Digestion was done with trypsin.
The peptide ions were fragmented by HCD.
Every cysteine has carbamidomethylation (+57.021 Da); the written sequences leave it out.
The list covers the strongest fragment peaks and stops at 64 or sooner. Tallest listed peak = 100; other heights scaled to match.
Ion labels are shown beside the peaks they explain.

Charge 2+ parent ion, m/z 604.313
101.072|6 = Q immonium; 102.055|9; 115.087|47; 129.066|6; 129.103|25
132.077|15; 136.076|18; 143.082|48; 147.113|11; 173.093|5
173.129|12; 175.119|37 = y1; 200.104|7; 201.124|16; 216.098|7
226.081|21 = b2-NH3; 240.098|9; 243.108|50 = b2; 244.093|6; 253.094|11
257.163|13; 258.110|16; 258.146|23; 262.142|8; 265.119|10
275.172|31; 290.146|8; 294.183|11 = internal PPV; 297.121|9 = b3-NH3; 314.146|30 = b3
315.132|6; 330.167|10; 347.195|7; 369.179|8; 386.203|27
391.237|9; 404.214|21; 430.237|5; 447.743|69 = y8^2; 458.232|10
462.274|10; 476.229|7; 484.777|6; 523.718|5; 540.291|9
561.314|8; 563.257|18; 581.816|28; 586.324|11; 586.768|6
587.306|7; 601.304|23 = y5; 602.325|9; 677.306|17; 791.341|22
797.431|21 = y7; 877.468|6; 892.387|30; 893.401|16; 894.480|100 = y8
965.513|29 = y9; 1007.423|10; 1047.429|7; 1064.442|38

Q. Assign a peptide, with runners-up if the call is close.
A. {"NQAPPVPQSNR": "99%"}
Further peaks fit a co-eluting peptide: AAGDTNNSWDR (2+), giving 143.08 -> b2; 200.10 -> b3; 290.15 -> y2; 315.13 -> b4; 476.23 -> y3; 563.26 -> y4; 791.34 -> y6; 892.39 -> y7; 1007.42 -> y8; 1064.44 -> y9